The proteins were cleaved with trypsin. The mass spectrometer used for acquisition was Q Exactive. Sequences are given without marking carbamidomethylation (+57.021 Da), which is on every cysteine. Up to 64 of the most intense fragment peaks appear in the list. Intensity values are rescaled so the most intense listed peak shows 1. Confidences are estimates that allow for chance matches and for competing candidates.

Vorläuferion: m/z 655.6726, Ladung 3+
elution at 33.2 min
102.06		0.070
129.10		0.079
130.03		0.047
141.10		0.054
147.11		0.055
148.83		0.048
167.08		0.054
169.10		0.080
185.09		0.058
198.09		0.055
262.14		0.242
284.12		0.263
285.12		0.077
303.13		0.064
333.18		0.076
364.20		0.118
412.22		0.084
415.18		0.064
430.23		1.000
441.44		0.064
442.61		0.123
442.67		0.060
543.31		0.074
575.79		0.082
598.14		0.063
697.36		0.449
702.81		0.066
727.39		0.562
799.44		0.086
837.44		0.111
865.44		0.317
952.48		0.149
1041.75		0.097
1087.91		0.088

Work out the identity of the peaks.
147.11,y1
262.14,y2
333.18,y3
430.23,y4
543.31,y5
727.39,y7
364.20,y7^2+
697.36,b6
865.44,b8
952.48,b9
129.10,y1-18
412.22,y4-18
141.10,PA-28 internal
167.08,SP-18 internal
169.10,PA internal
185.09,SP internal
284.12,PAD internal
285.12,SNT-18 internal
303.13,SNT internal
102.06,Imm-E

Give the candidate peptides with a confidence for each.
RPVQESPASNTAPSLPADK
Estimated probability: 99%

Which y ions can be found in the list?
y1, y2, y3, y4, y5 and y7.

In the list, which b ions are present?
b6, b8 and b9.

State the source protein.
LysM domain-containing protein (HMPREF9195_00644, A0AA87TFU2, Treponema medium), residues 220 to 238.